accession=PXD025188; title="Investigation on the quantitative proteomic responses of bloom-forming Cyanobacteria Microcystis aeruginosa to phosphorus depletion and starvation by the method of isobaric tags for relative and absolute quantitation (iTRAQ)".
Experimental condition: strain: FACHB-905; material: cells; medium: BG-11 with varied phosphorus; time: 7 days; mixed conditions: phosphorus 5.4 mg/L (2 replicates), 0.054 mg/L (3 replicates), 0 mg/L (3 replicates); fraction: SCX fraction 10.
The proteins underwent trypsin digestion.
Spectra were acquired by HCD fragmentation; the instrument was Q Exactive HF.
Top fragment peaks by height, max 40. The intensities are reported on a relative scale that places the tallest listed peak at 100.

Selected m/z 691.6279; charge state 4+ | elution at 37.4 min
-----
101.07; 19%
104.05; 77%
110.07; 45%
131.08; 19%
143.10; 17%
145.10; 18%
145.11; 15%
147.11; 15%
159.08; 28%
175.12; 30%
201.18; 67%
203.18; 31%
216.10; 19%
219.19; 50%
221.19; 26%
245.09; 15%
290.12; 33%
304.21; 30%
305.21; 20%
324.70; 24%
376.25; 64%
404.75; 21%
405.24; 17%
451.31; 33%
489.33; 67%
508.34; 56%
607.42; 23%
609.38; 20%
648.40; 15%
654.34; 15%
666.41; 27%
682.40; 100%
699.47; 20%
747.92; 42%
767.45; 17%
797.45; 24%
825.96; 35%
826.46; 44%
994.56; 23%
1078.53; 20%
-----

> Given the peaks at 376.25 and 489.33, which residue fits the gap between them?
The gap amounts to 113.08; the matching residue is leucine or isoleucine (L/I) at residue mass 113.08.

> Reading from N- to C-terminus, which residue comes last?
Lysine (K).

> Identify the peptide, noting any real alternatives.
[+304.2054]-AIPLLLEGHDMVGMSQTGTGK[+304.2054]
Reliability: 99%

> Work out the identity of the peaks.
682.40 [b10^2] | 104.05 [imm M] | 489.33 [b2] | 376.25 [b1] | 508.34 [y2] | 110.07 [imm H] | 826.46 [b13^2 13C] | 747.92 [b11^2] | 825.96 [b13^2] | 451.31 [y1] | 159.08 [TG internal] | 666.41 [y4] | 324.70 [y4-H2O^2] | 797.45 [b12^2] | 699.47 [b4] | 609.38 [y3] | 131.08 [TG-CO internal] | 216.10 [SQ internal] | 101.07 [imm Q] | 767.45 [y5] | 648.40 [y4-H2O]

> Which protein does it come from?
RNA helicase (MAE_28960, B0JJS6), residues 33 to 53.

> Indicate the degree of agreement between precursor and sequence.
The theoretical value, m/z 691.6303, yields a relative error of -3.4 ppm.

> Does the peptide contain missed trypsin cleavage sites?
Zero missed sites.